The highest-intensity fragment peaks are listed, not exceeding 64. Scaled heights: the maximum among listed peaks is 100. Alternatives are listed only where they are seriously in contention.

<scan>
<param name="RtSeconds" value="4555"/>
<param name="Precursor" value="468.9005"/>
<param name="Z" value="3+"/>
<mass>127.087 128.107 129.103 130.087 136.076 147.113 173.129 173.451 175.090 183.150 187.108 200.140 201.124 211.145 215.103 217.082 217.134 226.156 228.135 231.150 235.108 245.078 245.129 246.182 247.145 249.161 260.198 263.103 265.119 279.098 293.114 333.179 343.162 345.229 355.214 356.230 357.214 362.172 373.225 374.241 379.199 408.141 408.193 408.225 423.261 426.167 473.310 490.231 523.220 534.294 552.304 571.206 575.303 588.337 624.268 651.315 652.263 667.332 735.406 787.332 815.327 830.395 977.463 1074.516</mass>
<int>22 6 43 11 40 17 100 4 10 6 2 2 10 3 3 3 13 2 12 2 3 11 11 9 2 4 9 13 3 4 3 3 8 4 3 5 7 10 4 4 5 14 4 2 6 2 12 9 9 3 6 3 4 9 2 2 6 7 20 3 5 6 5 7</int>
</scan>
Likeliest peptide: AMKPFYDEYIK
Assignment confidence: 99%
Modified residues: none | Formula: C67H97N13O18S | Precursor mass error: +0.1 ppm | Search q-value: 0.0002 | From protein: Sialic acid-binding periplasmic protein SiaP (siaP, D5RBC6) | Protein's organism: Fusobacterium nucleatum | Observed mass: 1403.680 Da | Stretches of unproven order: A1-K3
Matched peaks:
129.103 → y1-H2O
136.076 → imm(Y)
147.113 → y1
408.141 → int(YDE)
130.087 → y1-NH3
175.090 → a2
523.220 → int(PFYD)
260.198 → y2
667.332 → y5
1074.516 → y8
423.261 → y3
552.304 → y4
830.395 → y6
652.263 → int(PFYDE)
977.463 → y7
815.327 → int(PFYDEY)
408.193 → int(PFY)
575.303 → b5
373.225 → int(KPF)
571.206 → int(YDEY)
534.294 → y4-H2O
426.167 → int(FYD)

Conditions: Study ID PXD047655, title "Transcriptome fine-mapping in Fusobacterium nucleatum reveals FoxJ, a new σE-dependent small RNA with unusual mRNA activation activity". Organism(s): Fusobacterium nucleatum subsp. nucleatum ATCC 23726. Experimental condition: strain: ATCC 23726; material: cells; genome: NZ_CP028109.1. Cleaved with trypsin. Spectra were acquired by HCD fragmentation; the instrument was Orbitrap Fusion.